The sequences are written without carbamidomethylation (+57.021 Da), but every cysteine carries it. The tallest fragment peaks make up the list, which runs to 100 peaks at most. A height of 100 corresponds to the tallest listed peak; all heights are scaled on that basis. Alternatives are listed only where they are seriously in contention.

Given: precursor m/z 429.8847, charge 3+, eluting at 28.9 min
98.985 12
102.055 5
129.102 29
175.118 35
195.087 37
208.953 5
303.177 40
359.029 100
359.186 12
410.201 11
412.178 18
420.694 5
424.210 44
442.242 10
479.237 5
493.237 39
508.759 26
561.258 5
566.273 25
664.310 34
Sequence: RDGIEREEQR 99%
Elemental formula: C50H86N20O20; Mass error: -0.4 ppm; Intensity explained: 48%; Bond coverage: 7 of 9; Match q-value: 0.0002; From protein: tRNA uridine 5-carboxymethylaminomethyl modification enzyme MnmG (mnmG, Q88RW8); Protein's organism: Pseudomonas putida; Observed mass: 1286.632 Da; Residues whose order the peaks leave open: G3-I4
Assigned peaks: {"y1": 175.118, "y2": 303.177, "y4": 561.258, "y5 2+": 359.186, "y8 2+": 508.759, "y9 2+": 566.273, "b4": 442.242, "b8 2+": 493.237, "precursor-NH3 3+": 424.210, "E immonium": 102.055}

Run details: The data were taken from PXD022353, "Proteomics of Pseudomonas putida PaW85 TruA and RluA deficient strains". Sample origin: Pseudomonas putida KT2440. The sample: strain: PaW85 (KT2440 isogenic); material: whole cells; genotype: wild type; medium: M9 glucose + casamino acids; time: mid-log phase. Peptides were generated by digestion with trypsin. Acquisition instrument: LTQ Orbitrap XL.